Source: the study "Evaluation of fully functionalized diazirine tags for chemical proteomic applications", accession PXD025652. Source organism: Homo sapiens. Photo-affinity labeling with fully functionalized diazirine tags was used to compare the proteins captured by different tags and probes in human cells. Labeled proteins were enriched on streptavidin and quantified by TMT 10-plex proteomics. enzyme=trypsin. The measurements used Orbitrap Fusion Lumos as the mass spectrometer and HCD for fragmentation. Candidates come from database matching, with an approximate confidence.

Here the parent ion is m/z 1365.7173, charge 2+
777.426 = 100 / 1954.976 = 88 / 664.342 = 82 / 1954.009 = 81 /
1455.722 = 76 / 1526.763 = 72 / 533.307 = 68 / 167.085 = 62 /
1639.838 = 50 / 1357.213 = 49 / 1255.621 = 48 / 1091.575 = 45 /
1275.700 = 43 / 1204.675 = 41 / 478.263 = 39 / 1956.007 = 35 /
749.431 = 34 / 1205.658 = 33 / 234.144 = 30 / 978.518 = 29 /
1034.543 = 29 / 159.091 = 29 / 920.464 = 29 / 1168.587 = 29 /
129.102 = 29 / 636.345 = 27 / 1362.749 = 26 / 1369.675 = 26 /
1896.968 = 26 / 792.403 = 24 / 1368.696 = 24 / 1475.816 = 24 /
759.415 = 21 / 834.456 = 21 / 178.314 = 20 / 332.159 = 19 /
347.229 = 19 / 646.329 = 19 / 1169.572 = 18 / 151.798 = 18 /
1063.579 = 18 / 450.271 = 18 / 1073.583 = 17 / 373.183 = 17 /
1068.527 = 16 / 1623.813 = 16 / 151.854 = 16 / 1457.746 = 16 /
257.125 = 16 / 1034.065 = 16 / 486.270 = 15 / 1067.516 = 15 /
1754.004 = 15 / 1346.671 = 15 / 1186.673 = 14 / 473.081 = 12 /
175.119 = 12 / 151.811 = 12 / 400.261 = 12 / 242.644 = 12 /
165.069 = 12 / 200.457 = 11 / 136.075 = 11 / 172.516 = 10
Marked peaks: 234.144: y2 +SK, 347.229: y3 +I, 533.307: y4 +W, 792.403: y6 +QM, 920.464: y7 +Q, 1067.516: y8 +F, 1168.587: y9 +T, 1255.621: y10 +S, 1368.696: y11 +L, 1455.722: y12 +S, 1526.763: y13 +A, 1639.838: y14 +L, 1896.968: y17 +GSI, 1954.009: y18 +G, 478.263: b4, 664.342: b5 +W, 777.426: b6 +I, 834.456: b7 +G, 978.518: b9 +GS, 1091.575: b10 +I, 1204.675: b11 +L, 1275.700: b12 +A, 1362.749: b13 +S, 1475.816: b14 +L, 1034.065: b19^2+, 129.102: y1-H2O, 646.329: b5-H2O, 759.415: b6-H2O, 1073.583: b10-H2O, 1186.673: b11-H2O, 450.271: a4, 636.345: a5, 749.431: a6, 1357.213: prec-NH3^2+, 257.125: internal QQ, 373.183: internal SVW, 486.270: internal SVWI, 136.075: immonium Y, 159.091: immonium W, 1068.527: y8 13C
First choice: KYSVWIGGSILASLSTFQQMWISK (99%)
Modifications: none | Chemical formula: C128H196N30O34S | Error: -1.8 ppm | Share of listed intensity explained: 72% | Backbone bonds with an ion: 18 of 23 | Measured neutral mass: 2729.420 Da